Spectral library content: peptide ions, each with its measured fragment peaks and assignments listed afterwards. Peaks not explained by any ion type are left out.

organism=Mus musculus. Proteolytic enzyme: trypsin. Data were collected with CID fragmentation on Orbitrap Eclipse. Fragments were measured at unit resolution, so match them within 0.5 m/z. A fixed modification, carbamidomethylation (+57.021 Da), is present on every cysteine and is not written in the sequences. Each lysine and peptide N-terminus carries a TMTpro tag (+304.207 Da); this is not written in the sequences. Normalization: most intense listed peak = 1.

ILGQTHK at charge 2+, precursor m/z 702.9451
451.4;1.00 y1
693.8;0.77 prec-H2O^2+
418.3;0.61 b1
987.6;0.32 y6
954.4;0.26 b6
874.3;0.24 y5
716.4;0.23 b4
817.2;0.22 y4 or b5
588.5;0.14 y2 or b3
988.7;0.13 y6 M+1
Assignment confidence: 95%

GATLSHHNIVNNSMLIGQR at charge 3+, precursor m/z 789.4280
561.7;1.00 b8^2+
618.3;0.77 b9^2+
947.3;0.58 b15^2+
1032.5;0.46 y9 or b17^2+
1131.6;0.38 y10
1004.0;0.35 b16^2+
1244.8;0.33 y11
1358.6;0.33 y12
871.6;0.25 b6
1096.8;0.25 b18^2+
668.2;0.17 b10^2+
882.1;0.16 b14-H2O^2+
Assignment confidence: 99%